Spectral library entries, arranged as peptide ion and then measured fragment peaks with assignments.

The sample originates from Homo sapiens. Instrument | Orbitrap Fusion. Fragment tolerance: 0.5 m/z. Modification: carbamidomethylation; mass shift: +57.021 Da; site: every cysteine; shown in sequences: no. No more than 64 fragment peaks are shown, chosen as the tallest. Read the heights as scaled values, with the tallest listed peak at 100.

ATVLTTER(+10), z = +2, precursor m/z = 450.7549
100.1	16	?
101.2	11	?
102.1	12	?
104.1	8	?
110.1	36	?
120.1	29	?
127.1	11	?
129.1	47	?
130.1	16	?
136.1	28	?
137.1	41	?
141.1	36	?
145.1	31	a2
147.1	13	?
155.1	31	b2-H2O
159.1	14	?
167.0	11	?
169.1	16	?
170.1	8	?
173.1	52	b2
175.0	16	?
183.1	10	?
185.2	54	y1
187.1	8	?
199.1	9	?
201.1	10	?
209.1	9	?
212.1	15	?
213.1	16	?
215.1	11	?
227.1	10	?
249.1	21	?
254.1	36	b3-H2O
260.1	9	?
272.2	17	b3
278.1	11	?
286.1	11	?
296.2	16	?
314.2	9	y2
357.2	8	?
375.2	12	?
379.2	8	?
383.2	12	?
397.2	14	y3-H2O
400.2	10	?
414.4	11	?
415.2	19	y3
472.3	8	?
497.3	23	?
498.3	12	?
515.2	9	?
516.3	74	y4
517.3	16	y4 iso1
531.3	20	?
611.3	15	y5-H2O
625.3	9	?
629.4	100	y5
630.4	28	y5 iso1
642.3	15	?
657.3	10	?
728.4	50	y6
729.4	15	y6 iso1
731.4	16	?
786.4	9	?
Certainty: 99%

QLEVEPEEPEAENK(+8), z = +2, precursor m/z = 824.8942
137.1	12	y1-H2O
155.1	7	y1
183.1	8	?
185.1	27	?
196.2	16	?
197.1	29	?
201.1	9	?
214.2	40	a2
215.1	7	?
224.2	18	b2-H2O
225.1	24	b2-NH3
227.1	17	?
229.1	15	?
242.1	30	b2
243.1	10	?
269.2	14	y2
298.2	27	?
326.1	7	?
353.2	25	b3-H2O
354.2	40	b3-NH3
355.1	8	b3-NH3 iso1
356.1	22	?
371.2	35	b3
380.2	7	y3-H2O
424.3	8	?
425.2	10	?
427.2	19	?
452.2	15	b4-H2O or y4-NH3
453.2	14	?
469.2	19	y4
470.2	10	b4
525.8	13	y9++
541.2	10	?
581.3	20	b5-H2O or y5-NH3
582.2	16	?
593.4	8	?
653.3	8	?
677.4	8	y6-H2O
678.3	8	?
694.4	8	?
695.4	72	y6
696.3	19	b6
740.5	9	?
782.3	13	?
806.4	15	y7-H2O
807.4	16	b7-H2O or y7-NH3
816.2	26	parent-H2O++
936.5	10	b8-H2O
953.4	7	y8
966.5	28	?
967.5	8	?
1032.4	8	y9-H2O
1033.4	9	b9-H2O or y9-NH3
1050.4	100	y9
1051.5	58	?
1161.5	16	y10-H2O
1162.5	12	y10-H2O iso1
1179.5	27	y10
1180.5	13	?
1278.5	14	y11
1279.5	8	y11 iso1
1351.6	8	?
1407.6	9	y12
1408.5	9	y12 iso1
Certainty: 99%